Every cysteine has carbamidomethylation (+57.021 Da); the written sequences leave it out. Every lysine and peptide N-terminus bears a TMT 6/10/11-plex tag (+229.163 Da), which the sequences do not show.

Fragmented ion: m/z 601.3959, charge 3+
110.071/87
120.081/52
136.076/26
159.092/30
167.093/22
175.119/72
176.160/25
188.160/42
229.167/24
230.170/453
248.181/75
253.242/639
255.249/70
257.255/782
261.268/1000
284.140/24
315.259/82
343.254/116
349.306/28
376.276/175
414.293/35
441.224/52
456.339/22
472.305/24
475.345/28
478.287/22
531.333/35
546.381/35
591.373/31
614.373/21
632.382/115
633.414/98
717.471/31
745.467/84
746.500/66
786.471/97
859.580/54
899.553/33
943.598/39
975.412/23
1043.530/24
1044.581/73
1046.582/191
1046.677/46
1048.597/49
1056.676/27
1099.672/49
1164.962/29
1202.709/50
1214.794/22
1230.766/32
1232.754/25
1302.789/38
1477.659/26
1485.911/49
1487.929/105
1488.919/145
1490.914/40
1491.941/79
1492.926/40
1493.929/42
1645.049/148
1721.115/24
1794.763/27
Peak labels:
whole tag	230.170
y1	376.276
b1	343.254
y4	633.414
a1	315.259
y5	746.500
y6	859.580
b5	943.598
y3	546.381
b2	414.293
y2	475.345
b6	1056.676
b5++	472.305
Sequences that fit:
1. LAGKDILSAVK - 0.90
Modifications: only the fixed ones
Chemical formula: C74[13C]12H151N16[15N]3O21
Mass error: +0.7 ppm
Share of listed intensity explained: 20%
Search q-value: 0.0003
Protein match: Annexin (MGAL_10B036315, A0A8B6HKX6)
Residues: 131-141
Observed mass: 1801.166 Da
Order not shown by the fragments: G3-D5

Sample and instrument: Biological source: Mytilus galloprovincialis. Recorded for this sample: run type: fraction series; material: gills; mixed conditions: control, solvent control (acetone) and TDCPP 10 µg/L at 7 and 28 days; extract: high pH reversed-phase peptide fraction; fraction: fraction 8. Enzymatic digestion was performed using trypsin. The mass spectrometer used for acquisition was LTQ Orbitrap Elite.